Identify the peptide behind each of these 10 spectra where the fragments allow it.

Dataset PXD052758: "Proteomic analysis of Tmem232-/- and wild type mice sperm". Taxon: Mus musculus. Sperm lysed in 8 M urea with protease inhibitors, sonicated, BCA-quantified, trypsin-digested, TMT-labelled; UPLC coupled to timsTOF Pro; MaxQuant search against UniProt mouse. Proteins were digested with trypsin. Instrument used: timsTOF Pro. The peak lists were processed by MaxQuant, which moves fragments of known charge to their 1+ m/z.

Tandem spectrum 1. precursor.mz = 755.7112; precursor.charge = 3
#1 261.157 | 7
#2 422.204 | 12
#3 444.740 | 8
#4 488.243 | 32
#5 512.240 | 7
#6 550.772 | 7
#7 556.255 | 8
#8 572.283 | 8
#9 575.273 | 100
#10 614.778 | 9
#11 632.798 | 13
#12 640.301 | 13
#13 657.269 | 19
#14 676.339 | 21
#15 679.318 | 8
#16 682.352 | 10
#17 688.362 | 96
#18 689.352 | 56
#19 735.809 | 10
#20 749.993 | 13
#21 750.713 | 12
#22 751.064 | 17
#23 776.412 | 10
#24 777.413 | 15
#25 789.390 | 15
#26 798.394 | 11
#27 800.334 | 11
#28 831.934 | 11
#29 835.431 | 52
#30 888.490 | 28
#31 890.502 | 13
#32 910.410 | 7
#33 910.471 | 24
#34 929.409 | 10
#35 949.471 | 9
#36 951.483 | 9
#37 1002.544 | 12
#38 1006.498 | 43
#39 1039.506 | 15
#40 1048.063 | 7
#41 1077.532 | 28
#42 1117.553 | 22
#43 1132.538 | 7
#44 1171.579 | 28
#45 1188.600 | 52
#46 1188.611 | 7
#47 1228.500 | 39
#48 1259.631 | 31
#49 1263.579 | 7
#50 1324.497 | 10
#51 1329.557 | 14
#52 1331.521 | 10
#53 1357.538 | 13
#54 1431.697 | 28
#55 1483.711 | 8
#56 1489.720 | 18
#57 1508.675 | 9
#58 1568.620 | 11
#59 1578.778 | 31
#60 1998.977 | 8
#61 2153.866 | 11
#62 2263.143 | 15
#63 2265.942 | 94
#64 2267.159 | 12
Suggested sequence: VAGHPDVVINN(deam)AAGNFISPSER - 0.90 or VAGHPDVVIN(deam)NAAGNFISPSER - 0.05
The site of the modification is ambiguous.
Identified fragments, taking the likeliest candidate: 488.243 y4, 575.273 y5, 688.362 y6, 835.431 y7, 949.471 y8, 1006.498 y9, 1077.532 y10, 1263.579 y12, 676.339 b7, 888.490 b9, 1002.544 b10, 1117.553 b11, 1188.600 b12, 1259.631 b13, 789.390 b16(2+), 1039.506 y20-17(2+), 550.772 b11-17(2+), 1171.579 b12-17, 261.157 internal-FI

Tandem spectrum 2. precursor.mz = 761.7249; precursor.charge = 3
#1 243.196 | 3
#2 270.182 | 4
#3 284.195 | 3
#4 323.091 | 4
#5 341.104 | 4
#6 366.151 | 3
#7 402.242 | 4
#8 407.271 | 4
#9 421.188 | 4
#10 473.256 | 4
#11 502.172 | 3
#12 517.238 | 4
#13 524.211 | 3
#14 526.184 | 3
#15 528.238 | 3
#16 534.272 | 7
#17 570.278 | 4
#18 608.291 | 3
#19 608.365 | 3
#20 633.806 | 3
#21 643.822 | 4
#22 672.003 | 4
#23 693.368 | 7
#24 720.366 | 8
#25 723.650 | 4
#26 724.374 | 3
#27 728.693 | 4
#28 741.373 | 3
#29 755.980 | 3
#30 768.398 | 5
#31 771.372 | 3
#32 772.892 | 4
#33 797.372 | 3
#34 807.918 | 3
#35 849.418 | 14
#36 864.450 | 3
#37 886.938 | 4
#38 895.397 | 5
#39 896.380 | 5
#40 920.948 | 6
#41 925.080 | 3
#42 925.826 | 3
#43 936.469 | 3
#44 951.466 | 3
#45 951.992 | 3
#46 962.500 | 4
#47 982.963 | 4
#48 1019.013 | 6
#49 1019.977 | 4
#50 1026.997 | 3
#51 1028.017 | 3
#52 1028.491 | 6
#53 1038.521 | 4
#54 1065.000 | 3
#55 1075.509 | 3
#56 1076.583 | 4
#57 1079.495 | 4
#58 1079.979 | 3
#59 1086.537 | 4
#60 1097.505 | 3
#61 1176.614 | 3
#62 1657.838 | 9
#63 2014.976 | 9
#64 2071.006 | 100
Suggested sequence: LVGLENN(deam)SAHATLIESVLMDR - 0.65 or LVGLEN(deam)NSAHATLIESVLMDR - 0.20
The site of the modification is ambiguous.
Identified fragments, taking the likeliest candidate: 421.188 y3, 534.272 y4, 720.366 y6, 849.418 y7, 962.500 y8, 1176.614 y10, 1657.838 y15, 672.003 y18(3+), 2071.006 y19, 270.182 b3, 741.373 b7, 517.238 y4-17, 1026.997 y19-18(2+)

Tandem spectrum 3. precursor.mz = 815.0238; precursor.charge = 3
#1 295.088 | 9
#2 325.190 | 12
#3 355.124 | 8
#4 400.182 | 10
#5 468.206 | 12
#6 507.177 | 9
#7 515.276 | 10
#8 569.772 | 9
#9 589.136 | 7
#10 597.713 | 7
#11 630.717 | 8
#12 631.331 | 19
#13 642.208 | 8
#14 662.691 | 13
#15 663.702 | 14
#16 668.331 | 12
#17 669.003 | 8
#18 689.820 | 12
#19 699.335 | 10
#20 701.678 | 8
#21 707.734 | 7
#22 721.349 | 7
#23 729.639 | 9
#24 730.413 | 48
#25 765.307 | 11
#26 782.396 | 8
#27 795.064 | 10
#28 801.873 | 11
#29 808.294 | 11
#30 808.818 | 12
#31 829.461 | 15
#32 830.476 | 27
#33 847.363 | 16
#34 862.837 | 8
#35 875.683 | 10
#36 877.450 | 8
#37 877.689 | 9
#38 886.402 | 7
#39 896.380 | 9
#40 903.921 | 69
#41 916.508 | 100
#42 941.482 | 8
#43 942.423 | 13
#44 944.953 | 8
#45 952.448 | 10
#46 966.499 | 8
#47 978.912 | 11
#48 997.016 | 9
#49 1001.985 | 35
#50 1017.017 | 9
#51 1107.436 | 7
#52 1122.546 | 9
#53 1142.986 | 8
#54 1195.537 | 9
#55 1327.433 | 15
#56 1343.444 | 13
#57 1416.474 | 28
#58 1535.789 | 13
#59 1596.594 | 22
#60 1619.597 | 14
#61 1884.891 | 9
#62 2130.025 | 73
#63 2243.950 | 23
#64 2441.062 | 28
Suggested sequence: AQEAC(cam)GPLEM(ox)DSALSVVQNLEK with a calcium ion in place of two protons (+37.947 Da); the site is not settled - 0.30 or AQEAC(cam)GP(ox)LEMDSALSVVQNLEK, carrying a calcium ion in place of two protons (+37.947 Da) at an undetermined site - 0.05
The site of the modification is ambiguous.
Identified fragments, taking the likeliest candidate: 631.331 y5, 730.413 y6, 829.461 y7, 916.508 y8, 942.423 y17(2+), 2243.950 y20, 400.182 b4, 1343.444 b12, 1596.594 b15-18

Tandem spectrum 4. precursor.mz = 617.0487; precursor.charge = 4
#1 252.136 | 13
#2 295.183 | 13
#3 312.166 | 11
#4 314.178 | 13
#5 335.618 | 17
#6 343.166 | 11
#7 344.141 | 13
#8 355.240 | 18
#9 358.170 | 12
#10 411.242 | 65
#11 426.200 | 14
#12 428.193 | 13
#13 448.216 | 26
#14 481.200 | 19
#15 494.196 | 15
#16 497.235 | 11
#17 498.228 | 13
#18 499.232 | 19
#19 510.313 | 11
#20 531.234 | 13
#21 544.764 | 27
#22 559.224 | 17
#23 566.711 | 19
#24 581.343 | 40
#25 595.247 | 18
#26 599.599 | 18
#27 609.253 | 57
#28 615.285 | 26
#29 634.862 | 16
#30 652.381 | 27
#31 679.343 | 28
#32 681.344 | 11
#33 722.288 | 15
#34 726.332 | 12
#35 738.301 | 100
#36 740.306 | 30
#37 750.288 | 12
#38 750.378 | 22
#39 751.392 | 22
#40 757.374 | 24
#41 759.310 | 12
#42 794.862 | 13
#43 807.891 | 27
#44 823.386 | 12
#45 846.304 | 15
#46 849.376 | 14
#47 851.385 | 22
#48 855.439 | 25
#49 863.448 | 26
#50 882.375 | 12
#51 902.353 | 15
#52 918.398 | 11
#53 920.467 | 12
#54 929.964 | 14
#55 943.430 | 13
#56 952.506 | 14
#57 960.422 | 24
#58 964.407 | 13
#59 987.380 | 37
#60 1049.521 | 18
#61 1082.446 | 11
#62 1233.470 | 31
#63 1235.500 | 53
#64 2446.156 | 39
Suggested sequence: HEVDQELTDGFKN(deam)GQNAAVVHR - 0.65 or HEVDQELTDGFKNGQN(deam)AAVVHR - 0.20
The site of the modification is ambiguous.
Identified fragments, taking the likeliest candidate: 411.242 y3, 510.313 y4, 581.343 y5, 652.381 y6, 757.374 y14(2+), 807.891 y15(2+), 481.200 b4, 609.253 b5, 738.301 b6, 851.385 b7, 426.200 b7(2+), 1049.521 y10-17, 855.439 y16-18(2+), 920.467 y17-17(2+), 823.386 a7, 344.141 internal-EVD, 448.216 internal-DGFK

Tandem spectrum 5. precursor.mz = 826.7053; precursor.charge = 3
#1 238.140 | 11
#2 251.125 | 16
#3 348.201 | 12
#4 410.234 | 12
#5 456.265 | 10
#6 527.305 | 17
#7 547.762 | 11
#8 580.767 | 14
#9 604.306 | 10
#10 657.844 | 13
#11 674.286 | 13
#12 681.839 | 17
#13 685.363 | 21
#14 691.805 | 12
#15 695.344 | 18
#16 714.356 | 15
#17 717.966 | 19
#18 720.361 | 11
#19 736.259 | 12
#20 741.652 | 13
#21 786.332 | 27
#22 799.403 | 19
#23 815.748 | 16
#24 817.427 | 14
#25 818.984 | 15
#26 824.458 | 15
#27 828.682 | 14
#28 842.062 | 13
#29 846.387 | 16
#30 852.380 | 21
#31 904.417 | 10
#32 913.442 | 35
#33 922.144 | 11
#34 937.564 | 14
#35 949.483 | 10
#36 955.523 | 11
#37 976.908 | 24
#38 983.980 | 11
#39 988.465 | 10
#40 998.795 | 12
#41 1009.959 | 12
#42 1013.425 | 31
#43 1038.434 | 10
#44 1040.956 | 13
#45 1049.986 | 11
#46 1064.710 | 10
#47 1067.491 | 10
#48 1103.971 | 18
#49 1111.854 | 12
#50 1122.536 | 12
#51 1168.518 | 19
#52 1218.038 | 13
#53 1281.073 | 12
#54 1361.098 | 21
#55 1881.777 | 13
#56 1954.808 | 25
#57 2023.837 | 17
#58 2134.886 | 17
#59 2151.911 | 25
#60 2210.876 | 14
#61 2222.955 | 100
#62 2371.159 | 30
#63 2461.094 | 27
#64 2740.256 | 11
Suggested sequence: AALAQAADC(cam)EVEQWNSDDPIPR + a sodium ion in place of a proton (+21.982 Da) (site open) - 0.40
Identified fragments: 799.403 y7, 913.442 y8, 976.908 y16(2+), 2023.837 y17, 2151.911 y18, 2222.955 y19, 741.652 y19(3+), 1168.518 y20(2+), 1881.777 b17, 2134.886 y18-17, 695.344 b8-17

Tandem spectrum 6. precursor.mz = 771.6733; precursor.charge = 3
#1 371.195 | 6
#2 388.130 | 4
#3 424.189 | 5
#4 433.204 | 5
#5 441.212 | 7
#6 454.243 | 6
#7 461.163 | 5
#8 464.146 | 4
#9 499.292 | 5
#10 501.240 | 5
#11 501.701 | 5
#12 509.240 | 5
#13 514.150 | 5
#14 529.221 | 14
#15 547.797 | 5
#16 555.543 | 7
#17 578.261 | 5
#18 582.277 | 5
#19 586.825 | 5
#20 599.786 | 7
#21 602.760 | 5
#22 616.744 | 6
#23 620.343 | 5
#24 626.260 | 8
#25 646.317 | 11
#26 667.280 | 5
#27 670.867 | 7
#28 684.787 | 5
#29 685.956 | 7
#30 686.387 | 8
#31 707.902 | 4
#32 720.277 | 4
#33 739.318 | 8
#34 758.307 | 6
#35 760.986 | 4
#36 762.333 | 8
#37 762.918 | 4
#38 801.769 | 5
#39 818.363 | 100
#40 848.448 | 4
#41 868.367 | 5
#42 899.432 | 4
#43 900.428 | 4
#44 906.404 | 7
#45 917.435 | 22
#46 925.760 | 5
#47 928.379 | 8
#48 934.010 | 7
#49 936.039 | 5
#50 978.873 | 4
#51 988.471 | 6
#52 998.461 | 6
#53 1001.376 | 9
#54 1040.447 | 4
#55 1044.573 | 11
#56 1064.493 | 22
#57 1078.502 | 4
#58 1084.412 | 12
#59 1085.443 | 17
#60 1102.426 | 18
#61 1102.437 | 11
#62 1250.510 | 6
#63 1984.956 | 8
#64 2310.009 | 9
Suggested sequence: N(deam)GYHGDLNETFFVGDVDEGAR - 0.65 or NGYHGDLN(deam)ETFFVGDVDEGAR - 0.20
The site of the modification is ambiguous.
Identified fragments, taking the likeliest candidate: 646.317 y6, 818.363 y8, 917.435 y9, 1064.493 y10, 758.307 b7, 1102.437 b10, 899.432 y9-18, 1084.412 b10-18, 616.744 b11-17(2+), 739.318 b13-18(2+), 371.195 internal-VGDV, 900.428 y9-18+i

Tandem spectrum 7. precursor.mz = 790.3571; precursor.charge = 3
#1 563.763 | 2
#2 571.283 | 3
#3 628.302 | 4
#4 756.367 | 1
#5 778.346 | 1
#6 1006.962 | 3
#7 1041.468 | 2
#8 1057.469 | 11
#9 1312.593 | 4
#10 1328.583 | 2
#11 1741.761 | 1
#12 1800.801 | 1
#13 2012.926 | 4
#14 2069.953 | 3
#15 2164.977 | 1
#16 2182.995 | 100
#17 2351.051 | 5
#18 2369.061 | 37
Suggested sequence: GEP(ox)GP(ox)GGRP(ox)GFP(ox)GTPGMQGPP(ox)GER - 0.15 or GEP(ox)GPGGRP(ox)GFP(ox)GTP(ox)GMQGPP(ox)GER - 0.10 or GEP(ox)GP(ox)GGRPGFP(ox)GTP(ox)GMQGPP(ox)GER - 0.10
The site of the modification is ambiguous.
Identified fragments, taking the likeliest candidate: 571.283 y5, 628.302 y6, 756.367 y7, 1041.468 y10, 1312.593 y13, 2012.926 y20, 1006.962 y20(2+), 2069.953 y21, 2182.995 y22, 1057.469 b11, 1328.583 b14, 1741.761 b18, 2164.977 y22-18, 2369.061 precursor

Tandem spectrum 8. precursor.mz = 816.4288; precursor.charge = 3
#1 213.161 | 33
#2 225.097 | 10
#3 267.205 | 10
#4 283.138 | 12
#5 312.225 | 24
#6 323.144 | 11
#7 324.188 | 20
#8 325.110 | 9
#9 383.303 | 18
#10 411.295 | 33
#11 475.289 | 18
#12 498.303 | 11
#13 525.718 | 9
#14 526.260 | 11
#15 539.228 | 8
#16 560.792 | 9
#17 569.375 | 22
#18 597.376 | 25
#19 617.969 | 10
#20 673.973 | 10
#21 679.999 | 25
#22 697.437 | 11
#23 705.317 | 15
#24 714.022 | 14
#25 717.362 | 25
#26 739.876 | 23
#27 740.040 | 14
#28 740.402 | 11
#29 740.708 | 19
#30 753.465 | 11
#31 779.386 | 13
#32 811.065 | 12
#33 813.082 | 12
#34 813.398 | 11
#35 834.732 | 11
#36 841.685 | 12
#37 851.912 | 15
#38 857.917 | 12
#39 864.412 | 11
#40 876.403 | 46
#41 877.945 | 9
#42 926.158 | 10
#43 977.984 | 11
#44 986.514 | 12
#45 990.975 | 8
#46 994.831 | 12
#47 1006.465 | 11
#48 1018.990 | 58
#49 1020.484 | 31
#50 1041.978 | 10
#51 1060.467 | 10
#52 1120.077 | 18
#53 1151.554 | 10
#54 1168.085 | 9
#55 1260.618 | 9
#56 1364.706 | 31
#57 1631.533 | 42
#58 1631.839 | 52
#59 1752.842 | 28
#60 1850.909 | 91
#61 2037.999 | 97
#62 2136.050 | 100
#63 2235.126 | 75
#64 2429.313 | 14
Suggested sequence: IVVVWVGTN(deam)NHSHTAEQVTGGIK - 0.70 or IVVVWVGTNN(deam)HSHTAEQVTGGIK - 0.10
The site of the modification is ambiguous.
Identified fragments, taking the likeliest candidate: 475.289 y5, 1364.706 y13, 739.876 y14(2+), 876.403 y17(2+), 1850.909 y18, 1018.990 y19(2+), 2136.050 y20, 2235.126 y21, 213.161 b2, 312.225 b3, 411.295 b4, 597.376 b5, 753.465 b7, 986.514 y10-17, 864.412 b16-18(2+), 977.984 b18-18(2+), 383.303 a4, 225.097 internal-HS

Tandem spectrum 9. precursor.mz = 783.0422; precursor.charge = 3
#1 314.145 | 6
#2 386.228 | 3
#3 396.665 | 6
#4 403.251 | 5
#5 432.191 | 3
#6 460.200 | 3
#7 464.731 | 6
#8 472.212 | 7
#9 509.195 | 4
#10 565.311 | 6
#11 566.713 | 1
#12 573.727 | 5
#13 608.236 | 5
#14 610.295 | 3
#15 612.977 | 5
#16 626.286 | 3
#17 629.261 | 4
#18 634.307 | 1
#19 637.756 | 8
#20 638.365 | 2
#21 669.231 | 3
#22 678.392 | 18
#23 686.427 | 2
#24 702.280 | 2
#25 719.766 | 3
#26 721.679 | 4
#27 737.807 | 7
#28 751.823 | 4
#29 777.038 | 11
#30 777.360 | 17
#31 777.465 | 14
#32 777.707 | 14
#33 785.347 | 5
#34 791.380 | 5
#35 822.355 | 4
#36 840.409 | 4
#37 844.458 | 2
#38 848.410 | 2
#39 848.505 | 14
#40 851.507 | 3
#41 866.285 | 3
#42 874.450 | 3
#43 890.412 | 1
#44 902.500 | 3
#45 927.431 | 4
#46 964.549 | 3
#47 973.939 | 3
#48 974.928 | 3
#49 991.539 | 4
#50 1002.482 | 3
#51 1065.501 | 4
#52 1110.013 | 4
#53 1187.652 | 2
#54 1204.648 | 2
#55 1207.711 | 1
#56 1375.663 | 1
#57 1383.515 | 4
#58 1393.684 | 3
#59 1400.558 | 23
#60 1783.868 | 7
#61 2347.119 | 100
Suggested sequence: QGQYSPMAIEEQVAVIYAGVR with a potassium ion in place of a proton (+37.956 Da); the site is not settled - 0.40
Identified fragments: 565.311 y5, 678.392 y6, 777.465 y7, 848.505 y8, 1204.648 y11, 1783.868 y16, 1110.013 y20(2+), 314.145 b3, 1400.558 b12, 1187.652 y11-17, 927.431 y17-17(2+), 1383.515 b12-17, 777.038 precursor-18(3+), 777.360 precursor-17(3+), 2347.119 precursor

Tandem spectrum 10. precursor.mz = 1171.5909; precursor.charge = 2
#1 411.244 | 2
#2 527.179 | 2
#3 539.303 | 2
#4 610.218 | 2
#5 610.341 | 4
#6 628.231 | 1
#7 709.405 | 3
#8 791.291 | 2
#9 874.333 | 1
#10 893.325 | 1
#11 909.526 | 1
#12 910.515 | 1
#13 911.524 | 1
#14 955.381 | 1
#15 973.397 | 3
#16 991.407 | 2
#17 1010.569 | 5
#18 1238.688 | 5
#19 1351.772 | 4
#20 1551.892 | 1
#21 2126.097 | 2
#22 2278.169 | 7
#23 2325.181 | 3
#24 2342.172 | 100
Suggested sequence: TDYM(ox)TYTVIDITSLVAGAVHR - 0.99
Identified fragments: 411.244 y3, 539.303 y5, 610.341 y6, 709.405 y7, 909.526 y9, 1010.569 y10, 1238.688 y12, 1351.772 y13, 1551.892 y15, 2126.097 y19, 527.179 b4, 628.231 b5, 791.291 b6, 991.407 b8, 610.218 b5-18, 874.333 b7-18, 973.397 b8-18, 2342.172 precursor